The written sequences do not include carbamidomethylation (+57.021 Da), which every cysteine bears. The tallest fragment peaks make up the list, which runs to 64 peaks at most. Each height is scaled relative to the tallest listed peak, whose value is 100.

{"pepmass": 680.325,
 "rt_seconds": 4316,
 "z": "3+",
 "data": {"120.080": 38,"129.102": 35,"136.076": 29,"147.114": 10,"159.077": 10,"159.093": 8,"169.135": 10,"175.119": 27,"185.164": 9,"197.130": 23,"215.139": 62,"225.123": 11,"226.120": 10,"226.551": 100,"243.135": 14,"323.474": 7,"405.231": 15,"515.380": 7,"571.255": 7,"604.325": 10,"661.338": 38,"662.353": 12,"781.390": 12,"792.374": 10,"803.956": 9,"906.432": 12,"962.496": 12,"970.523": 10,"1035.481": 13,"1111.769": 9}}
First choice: EIELEDKFENMGAQMVR
Confidence: 0.99
Chemical formula: C86H139N23O30S2
Monoisotopic mass: 2037.9500 Da
Intensity explained: 43%
Bond coverage: 8 of 16
Order not fixed by the main ion series: E1-I2, E3-F8, A13-Q14, M15-V16
What each peak is: y1 at 175.119, y3 at 405.231, y5 at 604.325, y6 at 661.338, y7 at 792.374, y8 at 906.432, y9 at 1035.481, b2 at 243.135, b2-18 at 225.123, a2 at 215.139, imm F at 120.080

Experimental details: The sample: material: tomb wall material. The protease used was trypsin. How were the spectra acquired? On Orbitrap Exploris 480, using HCD.